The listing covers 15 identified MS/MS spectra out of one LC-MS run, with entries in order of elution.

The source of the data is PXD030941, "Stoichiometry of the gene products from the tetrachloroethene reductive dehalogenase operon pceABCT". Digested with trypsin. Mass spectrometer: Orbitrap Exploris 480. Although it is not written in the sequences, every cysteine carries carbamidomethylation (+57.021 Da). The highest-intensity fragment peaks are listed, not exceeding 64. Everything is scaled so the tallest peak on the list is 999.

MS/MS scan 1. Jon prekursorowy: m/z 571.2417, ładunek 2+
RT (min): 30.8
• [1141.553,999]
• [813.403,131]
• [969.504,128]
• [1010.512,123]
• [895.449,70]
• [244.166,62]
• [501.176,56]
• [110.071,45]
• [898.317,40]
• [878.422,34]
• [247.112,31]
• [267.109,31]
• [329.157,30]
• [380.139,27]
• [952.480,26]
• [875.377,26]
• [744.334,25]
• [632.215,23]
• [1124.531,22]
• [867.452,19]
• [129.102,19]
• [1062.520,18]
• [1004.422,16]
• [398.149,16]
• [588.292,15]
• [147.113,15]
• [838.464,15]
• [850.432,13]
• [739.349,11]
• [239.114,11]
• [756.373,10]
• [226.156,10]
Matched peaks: 147.113 y1 +K, 244.166 y2 +P, 744.334 y6, 875.377 y7 +M, 1004.422 y8 +E, 267.109 b2 +HE, 398.149 b3 +M, 898.317 b7, 129.102 y1-H2O, 226.156 y2-H2O, 380.139 b3-H2O, 239.114 a2, 110.071 immonium H
Sequences that fit:
#1 HEMPCQDPK | 0.90
Matched intensity: 16%
Precursor neutral mass: 1140.469 Da

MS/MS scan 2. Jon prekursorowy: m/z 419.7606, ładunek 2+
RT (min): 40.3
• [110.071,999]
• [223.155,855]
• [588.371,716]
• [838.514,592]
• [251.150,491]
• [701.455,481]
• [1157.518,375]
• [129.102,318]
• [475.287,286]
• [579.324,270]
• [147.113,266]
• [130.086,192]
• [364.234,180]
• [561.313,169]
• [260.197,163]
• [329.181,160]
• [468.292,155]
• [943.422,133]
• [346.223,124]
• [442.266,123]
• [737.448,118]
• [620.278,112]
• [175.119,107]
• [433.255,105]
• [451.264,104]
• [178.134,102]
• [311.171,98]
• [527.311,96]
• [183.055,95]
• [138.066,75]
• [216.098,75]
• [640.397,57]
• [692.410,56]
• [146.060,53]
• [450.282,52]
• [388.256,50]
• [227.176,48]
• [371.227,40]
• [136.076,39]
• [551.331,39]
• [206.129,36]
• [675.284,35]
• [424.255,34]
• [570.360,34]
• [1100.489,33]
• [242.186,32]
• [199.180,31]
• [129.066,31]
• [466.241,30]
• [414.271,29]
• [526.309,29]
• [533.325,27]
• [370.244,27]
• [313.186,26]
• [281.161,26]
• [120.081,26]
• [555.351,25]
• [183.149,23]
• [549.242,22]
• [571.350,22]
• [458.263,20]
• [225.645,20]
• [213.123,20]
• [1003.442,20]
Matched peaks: 147.113 y1 +K, 260.197 y2 +L, 388.256 y3 +Q, 475.287 y4 +S, 588.371 y5 +I, 701.455 y6 +I, 251.150 b2 +HI, 364.234 b3 +I, 451.264 b4 +S, 579.324 b5 +Q, 692.410 b6 +L, 129.102 y1-H2O, 130.086 y1-NH3, 242.186 y2-H2O, 370.244 y3-H2O, 371.227 y3-NH3, 458.263 y4-NH3, 570.360 y5-H2O, 571.350 y5-NH3, 346.223 b3-H2O, 433.255 b4-H2O, 561.313 b5-H2O, 281.161 b5-H2O^2+, 223.155 a2, 551.331 a5, 838.514 prec, 199.180 int. II-CO, 216.098 int. SQ, 227.176 int. II, 311.171 int. ISQ-H2O, 329.181 int. ISQ, 442.266 int. IISQ, 110.071 immonium H
Sequences that fit:
#1 HIISQLK | 0.99
Matched intensity: 78%
Precursor neutral mass: 837.507 Da

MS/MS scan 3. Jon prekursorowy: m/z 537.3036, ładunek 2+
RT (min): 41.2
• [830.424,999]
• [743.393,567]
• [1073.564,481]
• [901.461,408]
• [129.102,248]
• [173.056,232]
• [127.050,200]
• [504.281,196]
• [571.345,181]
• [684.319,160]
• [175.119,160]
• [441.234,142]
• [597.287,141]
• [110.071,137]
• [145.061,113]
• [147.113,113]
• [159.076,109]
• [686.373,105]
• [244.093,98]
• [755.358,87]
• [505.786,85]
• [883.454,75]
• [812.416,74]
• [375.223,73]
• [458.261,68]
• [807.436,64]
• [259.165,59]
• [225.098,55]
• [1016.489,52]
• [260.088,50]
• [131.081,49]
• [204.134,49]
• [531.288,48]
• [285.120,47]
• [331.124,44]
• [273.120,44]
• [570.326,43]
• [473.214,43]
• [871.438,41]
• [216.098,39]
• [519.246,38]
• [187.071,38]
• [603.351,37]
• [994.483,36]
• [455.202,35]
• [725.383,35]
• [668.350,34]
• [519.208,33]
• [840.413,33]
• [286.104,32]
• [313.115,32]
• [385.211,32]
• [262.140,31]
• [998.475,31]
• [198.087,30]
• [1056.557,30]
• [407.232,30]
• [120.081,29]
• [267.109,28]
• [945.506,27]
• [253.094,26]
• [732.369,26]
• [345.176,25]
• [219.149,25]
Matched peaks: 147.113 y1 +K, 407.232 y3 +PY, 504.281 y4 +P, 603.351 y5 +V, 945.506 y8 +IND, 570.326 b5, 129.102 y1-H2O
Sequences that fit:
#1 KINDVPPYK | 0.90
Matched intensity: 10%
Precursor neutral mass: 1072.593 Da

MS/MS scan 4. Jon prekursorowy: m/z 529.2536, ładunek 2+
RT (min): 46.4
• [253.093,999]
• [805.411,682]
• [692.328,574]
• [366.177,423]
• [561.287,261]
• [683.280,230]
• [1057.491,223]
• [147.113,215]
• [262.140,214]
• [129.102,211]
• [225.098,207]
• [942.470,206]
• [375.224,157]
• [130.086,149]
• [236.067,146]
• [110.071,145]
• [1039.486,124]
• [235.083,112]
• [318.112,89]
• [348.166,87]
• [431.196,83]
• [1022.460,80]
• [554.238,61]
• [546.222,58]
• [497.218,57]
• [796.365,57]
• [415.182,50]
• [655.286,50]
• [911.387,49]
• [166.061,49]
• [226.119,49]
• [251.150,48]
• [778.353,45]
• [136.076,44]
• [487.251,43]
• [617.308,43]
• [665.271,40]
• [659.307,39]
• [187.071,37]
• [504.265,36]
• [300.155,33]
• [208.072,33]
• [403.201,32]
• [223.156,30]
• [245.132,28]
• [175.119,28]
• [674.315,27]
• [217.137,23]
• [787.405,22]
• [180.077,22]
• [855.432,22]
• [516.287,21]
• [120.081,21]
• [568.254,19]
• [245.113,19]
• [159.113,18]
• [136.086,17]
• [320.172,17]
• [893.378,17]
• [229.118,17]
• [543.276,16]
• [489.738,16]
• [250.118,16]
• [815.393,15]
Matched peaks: 147.113 y1 +K, 262.140 y2 +D, 375.224 y3 +L, 504.265 y4 +E, 561.287 y5 +G, 692.328 y6 +M, 805.411 y7 +L, 942.470 y8 +H, 253.093 b2 +DH, 366.177 b3 +L, 497.218 b4 +M, 554.238 b5 +G, 683.280 b6 +E, 796.365 b7 +L, 911.387 b8 +D, 129.102 y1-H2O, 130.086 y1-NH3, 245.113 y2-NH3, 543.276 y5-H2O, 674.315 y6-H2O, 787.405 y7-H2O, 235.083 b2-H2O, 348.166 b3-H2O, 665.271 b6-H2O, 778.353 b7-H2O, 893.378 b8-H2O, 225.098 a2, 655.286 a6, 1057.491 prec, 187.071 int. GE, 217.137 int. LM-CO, 223.156 int. HL-CO, 229.118 int. LD, 245.132 int. LM, 251.150 int. HL, 300.155 int. GEL, 318.112 int. MGE, 415.182 int. GELD, 431.196 int. LMGE, 110.071 immonium H
Sequences that fit:
#1 DHLMGELDK | 0.99
Matched intensity: 86%
Precursor neutral mass: 1056.493 Da

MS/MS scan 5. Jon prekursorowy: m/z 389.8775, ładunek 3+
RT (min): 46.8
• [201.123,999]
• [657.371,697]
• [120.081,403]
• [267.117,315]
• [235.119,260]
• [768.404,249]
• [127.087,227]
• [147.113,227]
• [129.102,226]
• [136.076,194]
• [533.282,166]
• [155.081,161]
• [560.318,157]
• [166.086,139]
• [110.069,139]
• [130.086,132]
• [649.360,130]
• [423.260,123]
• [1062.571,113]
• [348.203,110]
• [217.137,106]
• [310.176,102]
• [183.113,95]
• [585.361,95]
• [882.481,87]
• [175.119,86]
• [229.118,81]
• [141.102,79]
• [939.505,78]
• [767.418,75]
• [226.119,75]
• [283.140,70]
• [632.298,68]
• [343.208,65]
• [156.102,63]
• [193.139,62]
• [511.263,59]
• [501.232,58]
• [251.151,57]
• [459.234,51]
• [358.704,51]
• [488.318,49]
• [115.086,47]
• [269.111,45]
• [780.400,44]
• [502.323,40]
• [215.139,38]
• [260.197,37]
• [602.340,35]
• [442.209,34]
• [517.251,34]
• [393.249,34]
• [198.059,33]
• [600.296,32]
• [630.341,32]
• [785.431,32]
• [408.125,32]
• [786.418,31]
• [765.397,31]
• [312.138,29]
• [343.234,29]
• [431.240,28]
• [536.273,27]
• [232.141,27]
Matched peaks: 147.113 y1 +K, 310.176 y2 +Y, 423.260 y3 +I, 560.318 y4 +H, 657.371 y5 +P, 785.431 y6 +Q, 882.481 y7 +P, 939.505 y8 +G, 229.118 b2 +DL, 511.263 b9^2+, 129.102 y1-H2O, 130.086 y1-NH3, 768.404 y6-NH3, 201.123 a2, 127.087 int. GP-CO, 155.081 int. GP, 226.119 int. PQ, 235.119 int. PH, 251.151 int. HI, 283.140 int. GPQ, 348.203 int. PHI, 110.069 immonium H, 136.076 immonium Y
Sequences that fit:
#1 DLGPQPHIYK | 0.99
Matched intensity: 60%
Precursor neutral mass: 1166.611 Da

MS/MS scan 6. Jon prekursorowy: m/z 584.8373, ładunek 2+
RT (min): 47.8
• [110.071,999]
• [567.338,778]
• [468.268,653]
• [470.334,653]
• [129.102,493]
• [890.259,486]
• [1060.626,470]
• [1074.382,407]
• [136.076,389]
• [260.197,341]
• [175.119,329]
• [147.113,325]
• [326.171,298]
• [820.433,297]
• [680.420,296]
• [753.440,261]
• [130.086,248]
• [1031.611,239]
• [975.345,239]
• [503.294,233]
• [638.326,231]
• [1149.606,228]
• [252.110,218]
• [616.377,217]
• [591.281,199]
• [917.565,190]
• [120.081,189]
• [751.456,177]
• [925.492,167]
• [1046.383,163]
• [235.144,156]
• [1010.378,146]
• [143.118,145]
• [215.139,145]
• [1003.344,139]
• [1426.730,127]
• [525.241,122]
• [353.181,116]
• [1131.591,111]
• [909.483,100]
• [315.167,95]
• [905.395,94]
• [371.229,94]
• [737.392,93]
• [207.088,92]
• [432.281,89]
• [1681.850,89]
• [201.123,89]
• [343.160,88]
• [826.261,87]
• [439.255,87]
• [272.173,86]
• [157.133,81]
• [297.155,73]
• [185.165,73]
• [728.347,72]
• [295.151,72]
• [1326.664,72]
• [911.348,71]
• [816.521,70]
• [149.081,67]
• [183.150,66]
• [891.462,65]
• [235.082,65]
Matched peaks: 147.113 y1 +K, 260.197 y2 +L, 432.281 y4 +TA, 816.521 y8, 917.565 y9 +T, 1031.611 y10 +N, 252.110 b2 +HN, 525.241 b5 +TTA, 638.326 b6 +I, 737.392 b7 +V, 909.483 b9 +TA, 129.102 y1-H2O, 130.086 y1-NH3, 235.082 b2-NH3, 820.433 b8-H2O, 891.462 b9-H2O, 110.071 immonium H
Sequences that fit:
#1 HNTTAIVTALK | 0.99
Matched intensity: 31%
Precursor neutral mass: 1167.660 Da

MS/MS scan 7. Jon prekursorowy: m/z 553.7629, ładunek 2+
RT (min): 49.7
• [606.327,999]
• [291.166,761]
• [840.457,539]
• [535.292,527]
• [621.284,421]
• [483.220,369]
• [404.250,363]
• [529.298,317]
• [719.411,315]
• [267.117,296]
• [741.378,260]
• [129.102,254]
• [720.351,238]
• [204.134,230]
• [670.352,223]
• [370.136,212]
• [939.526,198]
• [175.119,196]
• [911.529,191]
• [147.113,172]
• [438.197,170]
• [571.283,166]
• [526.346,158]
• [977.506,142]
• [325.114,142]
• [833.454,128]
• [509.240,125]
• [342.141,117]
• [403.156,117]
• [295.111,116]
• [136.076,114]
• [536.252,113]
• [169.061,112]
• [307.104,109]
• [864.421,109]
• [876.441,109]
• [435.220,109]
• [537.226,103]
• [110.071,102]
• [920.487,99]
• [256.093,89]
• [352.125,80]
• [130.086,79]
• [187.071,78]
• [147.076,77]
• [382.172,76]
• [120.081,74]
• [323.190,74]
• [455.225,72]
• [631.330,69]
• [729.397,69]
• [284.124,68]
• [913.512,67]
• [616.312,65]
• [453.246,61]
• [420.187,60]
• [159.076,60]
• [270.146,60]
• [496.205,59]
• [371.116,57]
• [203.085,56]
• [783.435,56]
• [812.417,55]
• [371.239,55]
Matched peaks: 147.113 y1 +K, 529.298 y5, 741.378 y7 +PD, 812.417 y8 +A, 295.111 b2 +MY, 129.102 y1-H2O, 130.086 y1-NH3, 267.117 a2, 136.076 immonium Y
Sequences that fit:
#1 MYAPDPADVK | 0.90
Matched intensity: 15%
Precursor neutral mass: 1105.511 Da
Probably co-isolated: EGSNLAMISGK (2+), giving 187.071 b2, 204.134 y2, 291.166 y3, 404.250 y4, 535.292 y5, 606.327 y6, 719.411 y7, 833.454 y8, 920.487 y9, 977.506 y10

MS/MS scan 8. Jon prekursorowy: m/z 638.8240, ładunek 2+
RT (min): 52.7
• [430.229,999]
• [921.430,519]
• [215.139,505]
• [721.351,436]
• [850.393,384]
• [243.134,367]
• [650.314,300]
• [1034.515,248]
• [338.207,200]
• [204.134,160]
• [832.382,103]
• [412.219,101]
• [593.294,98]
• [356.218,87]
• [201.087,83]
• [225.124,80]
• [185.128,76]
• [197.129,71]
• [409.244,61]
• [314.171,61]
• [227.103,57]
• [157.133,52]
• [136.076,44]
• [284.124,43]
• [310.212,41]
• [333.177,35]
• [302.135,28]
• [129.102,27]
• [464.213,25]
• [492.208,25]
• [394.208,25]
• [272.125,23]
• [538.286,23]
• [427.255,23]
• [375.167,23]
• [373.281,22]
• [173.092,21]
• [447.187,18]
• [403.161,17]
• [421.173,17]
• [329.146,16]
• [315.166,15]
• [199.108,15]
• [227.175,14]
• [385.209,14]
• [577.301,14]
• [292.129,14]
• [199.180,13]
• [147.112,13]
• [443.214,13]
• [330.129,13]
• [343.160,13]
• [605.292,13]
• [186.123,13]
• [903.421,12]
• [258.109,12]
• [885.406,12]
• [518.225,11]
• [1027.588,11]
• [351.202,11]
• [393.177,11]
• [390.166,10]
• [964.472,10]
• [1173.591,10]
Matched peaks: 147.112 y1 +K, 204.134 y2 +G, 333.177 y3 +E, 430.229 y4 +P, 593.294 y5 +Y, 650.314 y6 +G, 721.351 y7 +A, 850.393 y8 +E, 921.430 y9 +A, 1034.515 y10 +L, 243.134 b2 +EL, 356.218 b3 +L, 427.255 b4 +A, 129.102 y1-H2O, 186.123 y2-H2O, 315.166 y3-H2O, 412.219 y4-H2O, 832.382 y8-H2O, 903.421 y9-H2O, 225.124 b2-H2O, 338.207 b3-H2O, 409.244 b4-H2O, 538.286 b5-H2O, 215.139 a2, 157.133 int. LA-CO, 173.092 int. AE-CO, 185.128 int. LA, 199.108 int. PE-CO, 199.180 int. LL-CO, 201.087 int. AE, 227.103 int. PE, 227.175 int. LL, 258.109 int. EAG, 272.125 int. AEA, 284.124 int. PEG, 292.129 int. AGY, 314.171 int. LAE, 329.146 int. AEAG, 385.209 int. LAEA, 390.166 int. YPE, 421.173 int. EAGY, 447.187 int. GYPE, 136.076 immonium Y
Sequences that fit:
#1 ELLAEAGYPEGK | 0.99
Matched intensity: 93%
Precursor neutral mass: 1275.633 Da

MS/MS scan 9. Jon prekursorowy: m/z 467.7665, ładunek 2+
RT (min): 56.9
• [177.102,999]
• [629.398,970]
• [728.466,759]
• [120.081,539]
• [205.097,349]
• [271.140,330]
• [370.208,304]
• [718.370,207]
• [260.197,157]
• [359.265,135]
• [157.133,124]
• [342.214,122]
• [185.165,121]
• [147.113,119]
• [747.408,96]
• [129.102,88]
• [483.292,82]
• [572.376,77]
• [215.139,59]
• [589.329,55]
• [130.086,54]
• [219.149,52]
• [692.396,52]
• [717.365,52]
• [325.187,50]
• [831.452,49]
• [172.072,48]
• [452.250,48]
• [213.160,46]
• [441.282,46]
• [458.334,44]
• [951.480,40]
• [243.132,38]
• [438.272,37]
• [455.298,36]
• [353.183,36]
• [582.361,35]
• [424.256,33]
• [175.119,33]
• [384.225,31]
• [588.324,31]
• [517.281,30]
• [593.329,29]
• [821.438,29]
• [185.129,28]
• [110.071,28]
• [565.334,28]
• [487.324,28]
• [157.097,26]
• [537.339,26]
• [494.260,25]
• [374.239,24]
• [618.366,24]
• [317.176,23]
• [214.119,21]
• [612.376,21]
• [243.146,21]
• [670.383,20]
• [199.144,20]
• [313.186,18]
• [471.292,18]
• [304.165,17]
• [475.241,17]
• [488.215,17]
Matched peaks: 147.113 y1 +K, 494.260 y4 +EAF, 593.329 y5 +V, 692.396 y6 +V, 821.438 y7 +E, 243.132 b2 +LE, 129.102 y1-H2O, 130.086 y1-NH3, 215.139 a2, 120.081 immonium F
Sequences that fit:
#1 LEVVEAFK | 0.90
Matched intensity: 14%
Precursor neutral mass: 933.518 Da

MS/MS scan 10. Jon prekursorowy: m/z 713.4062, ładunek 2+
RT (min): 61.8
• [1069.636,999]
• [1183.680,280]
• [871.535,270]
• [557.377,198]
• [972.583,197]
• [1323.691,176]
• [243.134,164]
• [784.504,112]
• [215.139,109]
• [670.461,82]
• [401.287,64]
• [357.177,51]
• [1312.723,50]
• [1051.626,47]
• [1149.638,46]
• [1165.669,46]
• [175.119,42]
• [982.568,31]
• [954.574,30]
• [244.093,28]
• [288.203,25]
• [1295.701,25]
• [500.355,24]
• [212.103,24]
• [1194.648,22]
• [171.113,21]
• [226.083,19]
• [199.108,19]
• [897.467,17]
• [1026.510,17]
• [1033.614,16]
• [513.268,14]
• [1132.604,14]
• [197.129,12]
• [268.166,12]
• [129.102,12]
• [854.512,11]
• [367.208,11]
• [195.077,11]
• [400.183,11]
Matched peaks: 175.119 y1 +R, 288.203 y2 +I, 401.287 y3 +I, 500.355 y4 +V, 557.377 y5 +G, 670.461 y6 +L, 784.504 y7 +N, 871.535 y8 +S, 972.583 y9 +T, 1069.636 y10 +P, 1183.680 y11 +N, 1312.723 y12 +E, 243.134 b2 +IE, 357.177 b3 +N, 854.512 y8-NH3, 954.574 y9-H2O, 1051.626 y10-H2O, 1165.669 y11-H2O, 1295.701 y12-NH3, 215.139 a2, 171.113 int. LG, 199.108 int. PT, 212.103 int. NP, 226.083 int. EN-H2O, 244.093 int. EN, 400.183 int. NPTS, 513.268 int. PTSNL
Sequences that fit:
#1 IENPTSNLGVIIR | 0.99
Matched intensity: 88%
Precursor neutral mass: 1424.798 Da

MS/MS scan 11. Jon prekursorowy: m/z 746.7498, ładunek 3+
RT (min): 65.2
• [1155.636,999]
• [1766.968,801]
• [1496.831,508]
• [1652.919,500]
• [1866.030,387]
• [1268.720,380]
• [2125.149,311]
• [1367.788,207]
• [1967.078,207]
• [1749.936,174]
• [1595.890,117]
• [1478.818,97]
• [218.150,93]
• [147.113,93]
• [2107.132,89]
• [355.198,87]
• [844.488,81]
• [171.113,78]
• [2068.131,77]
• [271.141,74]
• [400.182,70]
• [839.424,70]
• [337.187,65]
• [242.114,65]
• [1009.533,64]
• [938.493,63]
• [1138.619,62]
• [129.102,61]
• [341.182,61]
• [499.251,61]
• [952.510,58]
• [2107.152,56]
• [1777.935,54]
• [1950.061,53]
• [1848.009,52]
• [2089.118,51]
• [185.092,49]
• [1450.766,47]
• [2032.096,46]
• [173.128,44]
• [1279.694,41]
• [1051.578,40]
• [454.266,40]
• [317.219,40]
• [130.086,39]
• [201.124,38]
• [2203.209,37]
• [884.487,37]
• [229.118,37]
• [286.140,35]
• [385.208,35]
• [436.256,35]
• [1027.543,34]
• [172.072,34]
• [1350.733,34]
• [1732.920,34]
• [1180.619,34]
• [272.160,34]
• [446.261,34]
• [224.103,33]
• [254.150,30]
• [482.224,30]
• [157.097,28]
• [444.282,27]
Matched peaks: 147.113 y1 +K, 218.150 y2 +A, 317.219 y3 +V, 446.261 y4 +E, 844.488 y7 +RLE, 1155.636 y10 +PVD, 1268.720 y11 +L, 1367.788 y12 +V, 1496.831 y13 +E, 1595.890 y14 +V, 1652.919 y15 +G, 1766.968 y16 +N, 1866.030 y17 +V, 1967.078 y18 +T, 2068.131 y19 +T, 2125.149 y20 +G, 171.113 b2 +IG, 272.160 b3 +T, 129.102 y1-H2O, 130.086 y1-NH3, 201.124 y2-NH3, 1138.619 y10-NH3, 1478.818 y13-H2O, 1749.936 y16-NH3, 1848.009 y17-H2O, 1950.061 y18-NH3, 2107.132 y20-H2O, 254.150 b3-H2O, 355.198 b4-H2O, 454.266 b5-H2O, 952.510 b10-H2O, 157.097 int. GV, 172.072 int. NG, 229.118 int. VE, 271.141 int. VNG, 286.140 int. GVE, 385.208 int. GVEV, 400.182 int. NGVE
Sequences that fit:
#1 IGTTVNGVEVLPVDRLEEVAK | 0.99
Matched intensity: 84%
Precursor neutral mass: 2237.228 Da

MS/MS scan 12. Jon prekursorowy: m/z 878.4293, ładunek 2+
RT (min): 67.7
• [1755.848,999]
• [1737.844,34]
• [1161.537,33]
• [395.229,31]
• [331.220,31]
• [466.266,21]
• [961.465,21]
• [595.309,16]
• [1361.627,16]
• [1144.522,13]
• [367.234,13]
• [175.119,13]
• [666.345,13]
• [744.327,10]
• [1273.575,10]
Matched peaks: 175.119 y1 +R, 331.220 y2 +R, 961.465 y8, 1361.627 y12, 395.229 b4, 466.266 b5 +A, 595.309 b6 +E, 666.345 b7 +A, 744.327 y6-NH3, 1144.522 y10-NH3, 1273.575 y11-NH3, 367.234 a4, 1755.848 prec
Sequences that fit:
#1 (-17.03)-QALVAEAESIAEDDRR | 0.90
Matched intensity: 95%
Precursor neutral mass: 1754.844 Da

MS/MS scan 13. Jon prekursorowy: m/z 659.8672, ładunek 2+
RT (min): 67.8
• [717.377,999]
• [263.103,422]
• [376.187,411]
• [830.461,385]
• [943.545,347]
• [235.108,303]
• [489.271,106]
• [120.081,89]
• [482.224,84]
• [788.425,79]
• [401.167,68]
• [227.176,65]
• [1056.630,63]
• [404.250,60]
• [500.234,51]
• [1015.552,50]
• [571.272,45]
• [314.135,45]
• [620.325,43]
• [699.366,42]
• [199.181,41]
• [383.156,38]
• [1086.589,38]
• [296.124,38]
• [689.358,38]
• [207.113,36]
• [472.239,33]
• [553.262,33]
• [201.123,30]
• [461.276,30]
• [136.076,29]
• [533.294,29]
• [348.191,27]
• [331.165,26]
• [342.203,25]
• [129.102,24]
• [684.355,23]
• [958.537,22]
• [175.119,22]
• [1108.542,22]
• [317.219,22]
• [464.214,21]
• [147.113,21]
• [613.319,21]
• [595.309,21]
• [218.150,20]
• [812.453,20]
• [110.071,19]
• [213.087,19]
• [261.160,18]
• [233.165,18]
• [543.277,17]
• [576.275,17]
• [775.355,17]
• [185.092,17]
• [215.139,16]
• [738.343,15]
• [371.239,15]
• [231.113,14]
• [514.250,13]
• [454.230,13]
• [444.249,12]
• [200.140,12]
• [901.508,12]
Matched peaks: 147.113 y1 +K, 218.150 y2 +A, 317.219 y3 +V, 404.250 y4 +S, 533.294 y5 +E, 620.325 y6 +S, 717.377 y7 +P, 830.461 y8 +L, 943.545 y9 +L, 1056.630 y10 +I, 263.103 b2 +DF, 376.187 b3 +I, 489.271 b4 +L, 129.102 y1-H2O, 200.140 y2-H2O, 201.123 y2-NH3, 699.366 y7-H2O, 812.453 y8-H2O, 235.108 a2, 348.191 a3, 461.276 a4, 185.092 int. PS, 199.181 int. IL-CO, 227.176 int. IL, 233.165 int. FI-CO, 261.160 int. FI, 296.124 int. PSE-H2O, 314.135 int. PSE, 401.167 int. PSES, 500.234 int. PSESV, 571.272 int. PSESVA, 120.081 immonium F
Sequences that fit:
#1 DFILLPSESVAK | 0.99
Matched intensity: 82%
Precursor neutral mass: 1317.720 Da

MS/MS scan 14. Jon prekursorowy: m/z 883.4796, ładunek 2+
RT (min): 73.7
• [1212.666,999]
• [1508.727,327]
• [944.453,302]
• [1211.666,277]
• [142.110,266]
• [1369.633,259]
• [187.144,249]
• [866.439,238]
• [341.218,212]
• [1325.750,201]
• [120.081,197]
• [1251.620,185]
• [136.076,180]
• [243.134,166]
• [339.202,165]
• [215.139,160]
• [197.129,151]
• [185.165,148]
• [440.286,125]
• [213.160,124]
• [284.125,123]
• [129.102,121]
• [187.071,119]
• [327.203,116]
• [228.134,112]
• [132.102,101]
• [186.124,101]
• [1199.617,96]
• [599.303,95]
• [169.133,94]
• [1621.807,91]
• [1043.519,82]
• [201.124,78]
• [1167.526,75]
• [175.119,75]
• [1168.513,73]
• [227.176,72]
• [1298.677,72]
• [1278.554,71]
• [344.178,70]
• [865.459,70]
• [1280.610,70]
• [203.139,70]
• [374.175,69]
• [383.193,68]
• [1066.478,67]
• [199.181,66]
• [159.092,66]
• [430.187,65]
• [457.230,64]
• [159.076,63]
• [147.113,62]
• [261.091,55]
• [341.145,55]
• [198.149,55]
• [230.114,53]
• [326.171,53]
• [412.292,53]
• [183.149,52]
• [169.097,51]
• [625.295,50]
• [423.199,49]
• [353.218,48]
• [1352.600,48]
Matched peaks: 147.113 y1 +K, 944.453 y7, 1043.519 y8 +V, 1199.617 y10 +GV, 1298.677 y11 +V, 159.076 b2 +TG, 129.102 y1-H2O, 120.081 immonium F, 136.076 immonium Y
Sequences that fit:
#1 TGIPVVGVVPFYDQFK | 0.90
Matched intensity: 14%
Precursor neutral mass: 1764.945 Da

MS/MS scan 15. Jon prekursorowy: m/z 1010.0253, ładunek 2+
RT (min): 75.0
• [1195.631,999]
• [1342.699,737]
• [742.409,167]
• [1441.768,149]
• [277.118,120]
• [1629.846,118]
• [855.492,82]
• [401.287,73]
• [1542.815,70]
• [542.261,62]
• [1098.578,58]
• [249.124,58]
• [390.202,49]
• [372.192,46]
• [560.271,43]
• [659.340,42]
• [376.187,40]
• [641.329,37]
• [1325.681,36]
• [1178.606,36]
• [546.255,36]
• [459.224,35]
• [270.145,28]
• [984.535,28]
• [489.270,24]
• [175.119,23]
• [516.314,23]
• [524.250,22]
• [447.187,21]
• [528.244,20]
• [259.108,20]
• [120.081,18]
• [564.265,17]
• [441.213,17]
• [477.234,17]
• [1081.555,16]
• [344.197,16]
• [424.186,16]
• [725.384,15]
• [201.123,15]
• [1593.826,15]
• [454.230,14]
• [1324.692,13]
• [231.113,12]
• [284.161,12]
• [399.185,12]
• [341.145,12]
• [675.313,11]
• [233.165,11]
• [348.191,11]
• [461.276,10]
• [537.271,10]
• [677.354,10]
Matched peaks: 175.119 y1 +R, 401.287 y3 +LL, 516.314 y4 +D, 742.409 y6 +PE, 855.492 y7 +L, 984.535 y8 +E, 1098.578 y9 +N, 1195.631 y10 +P, 1342.699 y11 +F, 1441.768 y12 +V, 1542.815 y13 +T, 1629.846 y14 +S, 277.118 b2 +EF, 390.202 b3 +I, 477.234 b4 +S, 677.354 b6 +TV, 725.384 y6-NH3, 1081.555 y9-NH3, 1178.606 y10-NH3, 1324.692 y11-H2O, 1325.681 y11-NH3, 259.108 b2-H2O, 372.192 b3-H2O, 459.224 b4-H2O, 560.271 b5-H2O, 659.340 b6-H2O, 249.124 a2, 201.123 int. IS, 341.145 int. PNE, 344.197 int. VFP, 348.191 int. FIS, 454.230 int. PNEL, 120.081 immonium F
Sequences that fit:
#1 EFISTVFPNELPEDLLR | 0.99
Matched intensity: 88%
Precursor neutral mass: 2018.036 Da